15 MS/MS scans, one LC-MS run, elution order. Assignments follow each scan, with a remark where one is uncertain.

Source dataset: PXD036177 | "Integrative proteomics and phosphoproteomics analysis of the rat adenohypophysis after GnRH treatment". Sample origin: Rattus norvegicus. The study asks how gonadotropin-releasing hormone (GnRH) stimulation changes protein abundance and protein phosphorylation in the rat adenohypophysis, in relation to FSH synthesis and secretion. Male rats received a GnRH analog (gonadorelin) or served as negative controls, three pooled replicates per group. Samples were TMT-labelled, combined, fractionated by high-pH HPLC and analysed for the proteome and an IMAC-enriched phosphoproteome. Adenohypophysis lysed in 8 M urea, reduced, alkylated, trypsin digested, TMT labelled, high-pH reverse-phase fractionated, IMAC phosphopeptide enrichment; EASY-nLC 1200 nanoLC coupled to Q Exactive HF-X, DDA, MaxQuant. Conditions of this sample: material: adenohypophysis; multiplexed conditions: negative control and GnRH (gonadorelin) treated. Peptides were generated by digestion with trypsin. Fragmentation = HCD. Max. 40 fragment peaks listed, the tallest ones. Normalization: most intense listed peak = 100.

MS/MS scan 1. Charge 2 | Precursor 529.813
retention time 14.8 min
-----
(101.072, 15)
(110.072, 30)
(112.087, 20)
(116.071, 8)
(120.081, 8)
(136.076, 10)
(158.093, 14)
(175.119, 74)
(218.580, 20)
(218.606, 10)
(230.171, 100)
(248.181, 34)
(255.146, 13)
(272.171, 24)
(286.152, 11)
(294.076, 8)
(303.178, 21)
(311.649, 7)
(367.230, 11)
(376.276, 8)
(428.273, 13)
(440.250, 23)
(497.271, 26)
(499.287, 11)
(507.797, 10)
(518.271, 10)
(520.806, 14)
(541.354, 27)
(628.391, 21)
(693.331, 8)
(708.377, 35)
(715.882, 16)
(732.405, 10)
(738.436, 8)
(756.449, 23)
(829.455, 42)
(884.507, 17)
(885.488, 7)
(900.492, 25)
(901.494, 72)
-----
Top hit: [+229.1629]-PTLSQQR
Conf.: 99%
Runners-up: none in contention
Elemental formula: C42[13C]4H80N13[15N]O14 | Order not shown by the fragments: none
Annotation: 101.072 (imm Q), 112.087 (imm R-17), 158.093 (y1-17), 175.119 (y1), 230.171 (tag ion), 286.152 (y2-17), 303.178 (y2), 428.273 (b2), 518.271 (y4), 520.806 (precursor-18^2), 541.354 (b3), 628.391 (b4), 732.405 (y6), 738.436 (b5-18), 756.449 (b5), 884.507 (b6)

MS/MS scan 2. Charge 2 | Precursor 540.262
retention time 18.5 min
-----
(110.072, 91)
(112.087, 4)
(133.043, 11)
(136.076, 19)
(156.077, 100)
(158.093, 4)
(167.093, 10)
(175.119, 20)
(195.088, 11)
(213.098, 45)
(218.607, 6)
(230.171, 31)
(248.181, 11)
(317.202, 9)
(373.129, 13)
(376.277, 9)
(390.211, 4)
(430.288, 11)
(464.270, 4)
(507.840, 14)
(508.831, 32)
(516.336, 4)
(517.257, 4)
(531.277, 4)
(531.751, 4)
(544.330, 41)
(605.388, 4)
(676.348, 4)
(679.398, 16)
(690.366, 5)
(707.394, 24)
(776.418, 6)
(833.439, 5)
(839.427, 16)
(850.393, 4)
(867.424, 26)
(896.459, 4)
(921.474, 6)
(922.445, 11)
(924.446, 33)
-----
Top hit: [+229.1629]-SLNYC[+57.0215]GH
Conf.: 99%
Runners-up: none in contention
Elemental formula: C43[13C]4H71N12[15N]O14S | Order not shown by the fragments: none
Annotation: 110.072 (imm H), 133.043 (imm C(cam)), 136.076 (imm Y), 156.077 (y1), 195.088 (y2-18), 213.098 (y2), 230.171 (tag ion), 317.202 (b1), 373.129 (y3), 430.288 (b2), 516.336 (a3), 531.751 (precursor-17^2), 544.330 (b3), 679.398 (a4), 690.366 (b4-17), 707.394 (b4), 839.427 (a5), 850.393 (b5-17), 867.424 (b5), 924.446 (b6)

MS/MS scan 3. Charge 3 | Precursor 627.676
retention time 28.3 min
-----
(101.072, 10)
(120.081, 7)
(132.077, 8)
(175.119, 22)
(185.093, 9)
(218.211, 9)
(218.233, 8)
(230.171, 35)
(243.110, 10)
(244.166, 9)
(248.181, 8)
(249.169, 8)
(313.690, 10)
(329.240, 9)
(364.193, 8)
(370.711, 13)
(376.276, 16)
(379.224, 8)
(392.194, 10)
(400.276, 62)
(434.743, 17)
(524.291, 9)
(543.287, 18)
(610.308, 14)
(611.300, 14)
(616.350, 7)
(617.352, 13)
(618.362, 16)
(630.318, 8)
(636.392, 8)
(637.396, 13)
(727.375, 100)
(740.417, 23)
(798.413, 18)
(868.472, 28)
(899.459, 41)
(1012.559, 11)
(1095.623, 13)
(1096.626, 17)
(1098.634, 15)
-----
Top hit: [+229.1629]-VAPENQLTAPSPSPSR picked at isotope +1
Conf.: 99%
Runners-up: none in contention
Elemental formula: C78[13C]4H135N22[15N]O27 | Order not shown by the fragments: P3-N5, P12-S15
Annotation: 101.072 (imm Q), 175.119 (y1), 185.093 (internal-PS), 230.171 (tag ion), 243.110 (internal-NQ), 329.240 (b1), 364.193 (y7^2), 400.276 (b2), 543.287 (y5), 630.318 (y6), 727.375 (y7), 740.417 (b5), 798.413 (y8), 868.472 (b6), 899.459 (y9), 1012.559 (y10)

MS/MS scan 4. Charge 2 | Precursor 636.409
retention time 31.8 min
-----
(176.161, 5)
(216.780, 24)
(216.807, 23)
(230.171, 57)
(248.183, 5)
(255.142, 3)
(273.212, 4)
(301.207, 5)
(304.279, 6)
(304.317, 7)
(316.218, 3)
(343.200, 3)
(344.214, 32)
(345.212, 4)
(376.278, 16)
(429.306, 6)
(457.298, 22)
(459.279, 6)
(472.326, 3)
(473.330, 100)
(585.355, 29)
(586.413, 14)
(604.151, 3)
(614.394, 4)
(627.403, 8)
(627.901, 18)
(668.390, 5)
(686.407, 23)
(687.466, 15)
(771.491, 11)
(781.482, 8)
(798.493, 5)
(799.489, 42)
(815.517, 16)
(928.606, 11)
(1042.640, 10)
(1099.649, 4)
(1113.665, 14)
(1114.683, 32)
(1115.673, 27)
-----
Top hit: [+229.1629]-NLQTLPK[+229.1629]
Conf.: 99%
Runners-up: none in contention
Elemental formula: C52[13C]8H104N12[15N]2O15 | Order not shown by the fragments: none
Annotation: 230.171 (tag ion), 316.218 (a1), 343.200 (internal-LQT), 344.214 (b1), 376.278 (y1), 429.306 (a2), 457.298 (b2), 473.330 (y2), 585.355 (b3), 586.413 (y3), 627.403 (precursor-18^2), 627.901 (precursor-17^2), 668.390 (b4-18), 686.407 (b4), 687.466 (y4), 771.491 (a5), 781.482 (b5-18), 798.493 (y5-17), 799.489 (b5), 815.517 (y5), 928.606 (y6)

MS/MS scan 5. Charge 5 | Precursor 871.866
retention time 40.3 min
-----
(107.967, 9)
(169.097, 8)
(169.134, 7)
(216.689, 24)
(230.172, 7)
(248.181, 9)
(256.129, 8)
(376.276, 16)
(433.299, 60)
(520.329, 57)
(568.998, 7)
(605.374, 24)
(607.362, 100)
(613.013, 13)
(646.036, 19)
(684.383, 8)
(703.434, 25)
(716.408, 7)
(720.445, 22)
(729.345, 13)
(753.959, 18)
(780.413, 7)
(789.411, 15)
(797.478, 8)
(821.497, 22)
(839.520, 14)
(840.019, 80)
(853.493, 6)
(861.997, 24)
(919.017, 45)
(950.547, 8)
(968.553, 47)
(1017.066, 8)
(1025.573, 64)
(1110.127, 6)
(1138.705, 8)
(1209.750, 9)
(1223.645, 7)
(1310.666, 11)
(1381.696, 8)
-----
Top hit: TK[+229.1629]HVSSVAVAPVTSENVNPASSGITDPVASGDTETLSSGK[+229.1629]
Conf.: 90%
Runners-up: none in contention
Elemental formula: C179[13C]8H310N48[15N]2O68 | Order not shown by the fragments: T1-V9, P11-V12, A20-D26, P27-V28, G31-T33
Annotation: 230.172 (tag ion), 376.276 (y1), 433.299 (y2), 520.329 (y3), 605.374 (b10^2), 607.362 (y4), 613.013 (b16^3), 646.036 (b17^3), 703.434 (b12^2), 716.408 (b19^3), 720.445 (y5), 753.959 (b13^2), 780.413 (y14-18^2), 789.411 (y14^2), 797.478 (b14^2), 821.497 (y6), 853.493 (b15-17^2), 861.997 (b15^2), 919.017 (b16^2), 950.547 (y7), 968.553 (b17^2), 1017.066 (b18-17^2), 1025.573 (b18^2), 1138.705 (b9), 1209.750 (b10), 1223.645 (y10), 1310.666 (y11), 1381.696 (y12)

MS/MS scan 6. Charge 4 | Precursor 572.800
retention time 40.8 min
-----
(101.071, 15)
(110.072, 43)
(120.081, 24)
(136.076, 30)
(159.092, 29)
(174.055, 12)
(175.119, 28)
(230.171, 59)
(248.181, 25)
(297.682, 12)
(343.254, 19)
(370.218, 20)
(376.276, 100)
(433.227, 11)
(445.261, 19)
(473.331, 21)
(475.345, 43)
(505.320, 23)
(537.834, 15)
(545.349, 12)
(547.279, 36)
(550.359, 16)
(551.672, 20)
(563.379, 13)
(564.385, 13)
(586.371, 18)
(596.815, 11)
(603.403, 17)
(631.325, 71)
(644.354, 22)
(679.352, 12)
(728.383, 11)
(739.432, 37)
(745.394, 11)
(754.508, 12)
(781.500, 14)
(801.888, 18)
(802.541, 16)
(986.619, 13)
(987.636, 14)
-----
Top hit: [+229.1629]-SGAQATWAELSW[+31.9898]PHEK[+229.1629]
Conf.: 35%
Runners-up: something else (65%)
Annotation: 101.071 (imm Q), 110.072 (imm H), 159.092 (imm W), 230.171 (tag ion), 370.218 (y4^2), 376.276 (y1), 445.261 (b3), 505.320 (y2), 644.354 (b5), 679.352 (y9^2), 728.383 (b6-17), 739.432 (y4)

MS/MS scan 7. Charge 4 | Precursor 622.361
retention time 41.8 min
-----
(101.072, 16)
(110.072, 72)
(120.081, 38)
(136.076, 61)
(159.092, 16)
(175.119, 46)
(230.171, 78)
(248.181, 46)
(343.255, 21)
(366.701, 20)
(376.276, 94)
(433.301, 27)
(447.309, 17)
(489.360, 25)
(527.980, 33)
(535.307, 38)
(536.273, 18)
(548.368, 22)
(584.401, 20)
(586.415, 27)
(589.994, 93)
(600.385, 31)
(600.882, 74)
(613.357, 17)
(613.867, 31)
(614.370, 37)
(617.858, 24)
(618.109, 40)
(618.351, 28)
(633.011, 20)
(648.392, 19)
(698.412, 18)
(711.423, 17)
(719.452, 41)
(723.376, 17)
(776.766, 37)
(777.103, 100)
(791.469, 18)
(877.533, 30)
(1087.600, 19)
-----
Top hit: [+229.1629]-AAYLQETGK[+229.1629]PLDETLK[+229.1629] + a sodium ion in place of a proton (+21.982 Da) (site open)
Conf.: 40%
Runners-up: something else (60%)
Annotation: 101.072 (imm Q), 136.076 (imm Y), 230.171 (tag ion), 376.276 (y1), 489.360 (y2), 527.980 (y10^3), 535.307 (b3), 617.858 (precursor-18^4), 618.109 (precursor-18^4+i), 648.392 (b4), 791.469 (y10^2)

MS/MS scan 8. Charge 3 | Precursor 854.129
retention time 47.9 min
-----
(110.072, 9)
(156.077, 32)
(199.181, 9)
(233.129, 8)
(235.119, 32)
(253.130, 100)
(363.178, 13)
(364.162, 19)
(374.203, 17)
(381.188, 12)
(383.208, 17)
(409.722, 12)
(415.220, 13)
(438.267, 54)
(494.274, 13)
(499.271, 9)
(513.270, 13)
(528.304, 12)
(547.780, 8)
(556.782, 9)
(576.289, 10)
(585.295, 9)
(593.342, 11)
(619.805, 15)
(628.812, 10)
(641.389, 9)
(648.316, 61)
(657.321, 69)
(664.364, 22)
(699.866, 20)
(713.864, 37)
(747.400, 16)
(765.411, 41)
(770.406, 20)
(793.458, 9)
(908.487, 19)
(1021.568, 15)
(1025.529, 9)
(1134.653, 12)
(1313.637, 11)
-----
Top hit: [+229.1629]-AHPETPYSGSGILIDSLVLQPH
Conf.: 99%
Runners-up: none in contention
Elemental formula: C113[13C]4H183N28[15N]O35 | Order not shown by the fragments: A1-H2, P3-E4, P6-Y7, S16-L17
Annotation: 110.072 (imm H), 156.077 (y1), 235.119 (y2-18), 253.130 (y2), 363.178 (y3-18), 364.162 (y3-17), 374.203 (b5-18^2), 381.188 (y3), 383.208 (b5^2), 415.220 (internal-DSLV), 438.267 (b2), 494.274 (y4), 513.270 (b7^2), 547.780 (b8-18^2), 556.782 (b8^2), 576.289 (b9-18^2), 585.295 (b9^2), 593.342 (y5), 619.805 (b10-18^2), 628.812 (b10^2), 648.316 (b11-18^2), 657.321 (b11^2), 664.364 (b4), 713.864 (b12^2), 747.400 (b5-18), 765.411 (b5), 770.406 (b13^2), 793.458 (y7), 908.487 (y8), 1021.568 (y9), 1025.529 (b7), 1134.653 (y10), 1313.637 (b11)

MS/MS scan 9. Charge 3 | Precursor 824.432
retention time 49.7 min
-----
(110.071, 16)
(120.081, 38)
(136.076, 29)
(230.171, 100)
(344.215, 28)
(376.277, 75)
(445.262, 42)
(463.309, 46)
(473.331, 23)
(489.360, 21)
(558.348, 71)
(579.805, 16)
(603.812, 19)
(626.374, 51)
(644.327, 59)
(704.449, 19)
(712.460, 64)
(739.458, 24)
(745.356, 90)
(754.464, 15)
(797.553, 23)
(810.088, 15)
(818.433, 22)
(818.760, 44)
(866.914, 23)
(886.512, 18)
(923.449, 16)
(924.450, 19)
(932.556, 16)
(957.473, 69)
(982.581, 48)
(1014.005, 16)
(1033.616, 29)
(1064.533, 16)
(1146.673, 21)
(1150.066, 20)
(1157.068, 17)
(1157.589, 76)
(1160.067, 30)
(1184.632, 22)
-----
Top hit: [+229.1629]-NTLPVLDSDESYFLYSK[+229.1629] + a sodium ion in place of a proton (+21.982 Da) (site open)
Conf.: 90%
Runners-up: none in contention
Annotation: 120.081 (imm F), 136.076 (imm Y), 230.171 (tag ion), 344.215 (b1), 376.277 (y1), 445.262 (b2), 463.309 (y2), 558.348 (b3), 626.374 (y3), 644.327 (y8^2), 739.458 (y4), 745.356 (y10^2), 754.464 (b5), 818.433 (precursor-18^3), 818.760 (precursor-17^3), 957.473 (y14^2), 982.581 (b7), 1014.005 (y15^2), 1064.533 (y16^2), 1184.632 (b9)

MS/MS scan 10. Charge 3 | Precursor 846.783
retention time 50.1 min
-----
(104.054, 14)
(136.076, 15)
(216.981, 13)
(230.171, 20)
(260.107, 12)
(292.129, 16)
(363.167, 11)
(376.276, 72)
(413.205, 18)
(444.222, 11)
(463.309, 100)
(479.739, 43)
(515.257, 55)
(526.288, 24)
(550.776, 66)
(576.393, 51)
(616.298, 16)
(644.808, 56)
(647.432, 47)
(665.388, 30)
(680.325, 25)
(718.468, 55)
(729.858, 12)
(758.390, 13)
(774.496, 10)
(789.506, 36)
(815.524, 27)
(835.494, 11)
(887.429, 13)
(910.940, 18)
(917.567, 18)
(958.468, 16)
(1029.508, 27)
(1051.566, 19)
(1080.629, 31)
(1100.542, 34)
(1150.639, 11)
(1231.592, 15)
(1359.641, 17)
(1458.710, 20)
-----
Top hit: [+229.1629]-N[+0.9840]INADEAAAMGAVYQAAALSK[+229.1629]
Conf.: 65%
Runners-up: [+229.1629]-NIN[+0.9840]ADEAAAMGAVYQAAALSK[+229.1629] (30%)
Annotation (best match): 104.054 (imm M), 136.076 (imm Y), 230.171 (tag ion), 260.107 (internal-AMG), 292.129 (internal-YQ), 363.167 (internal-YQA), 376.276 (y1), 463.309 (y2), 576.393 (y3), 647.432 (y4), 718.468 (y5), 758.390 (b5), 789.506 (y6), 887.429 (b6), 917.567 (y7), 958.468 (b7), 1029.508 (b8), 1080.629 (y8), 1100.542 (b9), 1231.592 (b10), 1359.641 (b12), 1458.710 (b13)

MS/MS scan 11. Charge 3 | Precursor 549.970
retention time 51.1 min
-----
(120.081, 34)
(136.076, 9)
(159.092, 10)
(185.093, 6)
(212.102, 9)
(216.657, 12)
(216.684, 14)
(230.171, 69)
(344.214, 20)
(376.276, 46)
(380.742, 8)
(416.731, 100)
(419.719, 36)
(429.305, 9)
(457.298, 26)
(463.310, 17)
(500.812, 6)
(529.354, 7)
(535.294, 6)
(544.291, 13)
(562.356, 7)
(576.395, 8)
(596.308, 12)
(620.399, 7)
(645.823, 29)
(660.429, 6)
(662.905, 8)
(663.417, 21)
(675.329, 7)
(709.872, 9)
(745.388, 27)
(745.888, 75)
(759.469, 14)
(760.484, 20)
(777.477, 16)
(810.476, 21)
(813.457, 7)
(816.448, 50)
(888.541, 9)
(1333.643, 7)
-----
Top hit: [+229.1629]-NLPFDFTWK[+229.1629] and a sodium ion in place of a proton (+21.982 Da), position not fixed by the fragments
Conf.: 90%
Runners-up: none in contention
Annotation: 120.081 (imm F), 159.092 (imm W), 230.171 (tag ion), 344.214 (b1), 376.276 (y1), 429.305 (a2), 457.298 (b2), 544.291 (precursor-17^3), 562.356 (y2), 596.308 (y7^2), 810.476 (y4)

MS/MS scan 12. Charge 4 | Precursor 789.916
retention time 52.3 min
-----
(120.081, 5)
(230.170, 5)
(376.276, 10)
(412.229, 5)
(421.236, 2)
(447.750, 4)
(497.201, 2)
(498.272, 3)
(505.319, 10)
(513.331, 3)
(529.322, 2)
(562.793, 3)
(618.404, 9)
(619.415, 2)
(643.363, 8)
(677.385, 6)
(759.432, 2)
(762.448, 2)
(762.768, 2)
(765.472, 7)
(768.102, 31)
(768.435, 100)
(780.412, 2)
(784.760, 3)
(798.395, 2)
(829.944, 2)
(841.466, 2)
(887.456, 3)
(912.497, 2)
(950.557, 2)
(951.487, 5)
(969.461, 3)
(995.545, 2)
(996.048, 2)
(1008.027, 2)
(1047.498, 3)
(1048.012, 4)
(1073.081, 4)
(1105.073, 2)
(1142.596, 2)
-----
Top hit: no peptide assigned

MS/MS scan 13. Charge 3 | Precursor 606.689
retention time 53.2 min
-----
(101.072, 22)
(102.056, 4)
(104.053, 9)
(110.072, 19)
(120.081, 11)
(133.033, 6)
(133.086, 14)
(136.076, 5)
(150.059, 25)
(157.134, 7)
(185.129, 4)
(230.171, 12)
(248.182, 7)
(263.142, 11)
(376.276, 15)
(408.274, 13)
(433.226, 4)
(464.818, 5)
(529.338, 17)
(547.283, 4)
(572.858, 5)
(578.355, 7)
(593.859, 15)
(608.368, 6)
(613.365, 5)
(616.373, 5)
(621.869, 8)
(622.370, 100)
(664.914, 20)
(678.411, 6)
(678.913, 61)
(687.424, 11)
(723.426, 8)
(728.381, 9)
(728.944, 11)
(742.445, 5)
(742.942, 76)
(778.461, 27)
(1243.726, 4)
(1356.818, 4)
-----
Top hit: [+229.1629]-LK[+229.1629]DLEEGIQALM
Conf.: 99%
Runners-up: none in contention
Elemental formula: C75[13C]8H142N16[15N]2O24S | Order not shown by the fragments: L1-D3
Annotation: 101.072 (imm Q), 102.056 (imm E), 104.053 (imm M), 150.059 (y1), 157.134 (internal-AL-28), 185.129 (internal-AL), 230.171 (tag ion), 263.142 (y2), 408.274 (b3^2), 464.818 (b4^2), 529.338 (b5^2), 593.859 (b6^2), 613.365 (b7-18^2), 622.370 (b7^2), 678.913 (b8^2), 742.942 (b9^2), 778.461 (b10^2), 1243.726 (b7), 1356.818 (b8)

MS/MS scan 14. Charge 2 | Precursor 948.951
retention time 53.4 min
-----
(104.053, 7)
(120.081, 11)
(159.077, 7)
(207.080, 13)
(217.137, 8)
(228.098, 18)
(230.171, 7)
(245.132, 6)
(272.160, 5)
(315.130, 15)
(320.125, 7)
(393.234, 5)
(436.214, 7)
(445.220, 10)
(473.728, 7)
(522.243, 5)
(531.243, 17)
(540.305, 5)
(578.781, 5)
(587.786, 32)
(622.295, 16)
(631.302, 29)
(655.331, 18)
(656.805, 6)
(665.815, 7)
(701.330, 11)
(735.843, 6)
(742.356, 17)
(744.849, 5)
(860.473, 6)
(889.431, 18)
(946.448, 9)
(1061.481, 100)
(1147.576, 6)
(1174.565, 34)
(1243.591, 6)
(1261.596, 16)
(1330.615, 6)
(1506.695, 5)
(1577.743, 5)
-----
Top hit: [+229.1629]-YFDSFGDLSSASAIMG
Conf.: 99%
Runners-up: none in contention
Elemental formula: C82[13C]4H126N17[15N]O28S | Order not shown by the fragments: S10-S12, M15-G16
Annotation: 104.053 (imm M), 120.081 (imm F), 159.077 (internal-SA), 207.080 (y2), 217.137 (internal-IM-28), 230.171 (tag ion), 245.132 (internal-IM), 272.160 (internal-SAI), 320.125 (internal-FGD), 393.234 (b1), 540.305 (b2), 655.331 (b3), 742.356 (b4), 889.431 (b5), 946.448 (b6), 1061.481 (b7), 1174.565 (b8), 1243.591 (b9-18), 1261.596 (b9), 1330.615 (b10-18), 1506.695 (b12), 1577.743 (b13)

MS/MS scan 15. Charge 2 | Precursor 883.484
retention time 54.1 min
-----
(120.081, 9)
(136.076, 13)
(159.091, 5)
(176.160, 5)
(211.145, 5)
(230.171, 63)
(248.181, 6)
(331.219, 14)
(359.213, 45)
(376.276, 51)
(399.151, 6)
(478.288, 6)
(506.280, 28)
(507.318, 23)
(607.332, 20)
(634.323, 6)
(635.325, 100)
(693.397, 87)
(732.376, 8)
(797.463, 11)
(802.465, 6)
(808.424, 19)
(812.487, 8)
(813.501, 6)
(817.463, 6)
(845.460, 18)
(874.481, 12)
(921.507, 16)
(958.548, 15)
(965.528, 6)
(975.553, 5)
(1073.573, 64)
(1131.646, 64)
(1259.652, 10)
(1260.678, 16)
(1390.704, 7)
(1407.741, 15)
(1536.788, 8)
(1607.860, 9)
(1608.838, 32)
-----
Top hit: [+229.1629]-EFEPLLN[+0.9840]WMK[+229.1629]
Conf.: 99%
Runners-up: none in contention
Elemental formula: C78[13C]8H130N14[15N]2O21S | Order not shown by the fragments: none
Annotation: 120.081 (imm F), 159.091 (imm W), 211.145 (internal-PL), 230.171 (tag ion), 331.219 (a1), 359.213 (b1), 376.276 (y1), 478.288 (a2), 506.280 (b2), 507.318 (y2), 607.332 (a3), 635.325 (b3), 693.397 (y3), 732.376 (b4), 808.424 (y4), 817.463 (a5), 845.460 (b5), 874.481 (precursor-18^2), 921.507 (y5), 958.548 (b6), 1073.573 (b7), 1131.646 (y7), 1259.652 (b8), 1260.678 (y8), 1390.704 (b9)